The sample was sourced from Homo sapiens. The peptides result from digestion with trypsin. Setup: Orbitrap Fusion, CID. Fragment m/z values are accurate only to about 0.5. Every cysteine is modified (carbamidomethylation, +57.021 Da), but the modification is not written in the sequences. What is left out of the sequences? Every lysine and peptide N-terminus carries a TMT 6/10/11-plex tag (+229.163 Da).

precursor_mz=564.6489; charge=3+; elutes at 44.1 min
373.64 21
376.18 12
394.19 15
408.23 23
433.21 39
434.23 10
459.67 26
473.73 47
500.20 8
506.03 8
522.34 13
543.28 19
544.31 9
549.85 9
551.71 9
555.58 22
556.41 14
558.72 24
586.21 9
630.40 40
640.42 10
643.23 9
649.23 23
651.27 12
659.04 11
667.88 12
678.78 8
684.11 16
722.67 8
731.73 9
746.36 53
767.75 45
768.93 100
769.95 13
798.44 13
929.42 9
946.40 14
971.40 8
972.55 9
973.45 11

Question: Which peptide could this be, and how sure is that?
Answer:
- NRPAFMPSEGK, 99%

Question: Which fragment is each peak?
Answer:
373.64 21 y5++
376.18 12 y1+
394.19 15 ?
408.23 23 b5++
433.21 39 y2+
434.23 10 y2+ isotope
459.67 26 ?
473.73 47 b6++
500.20 8 b2+
506.03 8 ?
522.34 13 b7++
543.28 19 ?
544.31 9 ?
549.85 9 ?
551.71 9 ?
555.58 22 ?
556.41 14 ?
558.72 24 parent-H2O+++
586.21 9 ?
630.40 40 b9++
640.42 10 ?
643.23 9 ?
649.23 23 y4+
651.27 12 b4-NH3+
659.04 11 b10++
667.88 12 ?
678.78 8 ?
684.11 16 ?
722.67 8 ?
731.73 9 ?
746.36 53 y5+
767.75 45 ?
768.93 100 ?
769.95 13 ?
798.44 13 ?
929.42 9 ?
946.40 14 b6+
971.40 8 ?
972.55 9 ?
973.45 11 ?

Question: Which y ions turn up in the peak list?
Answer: y1, y2, y4 and y5.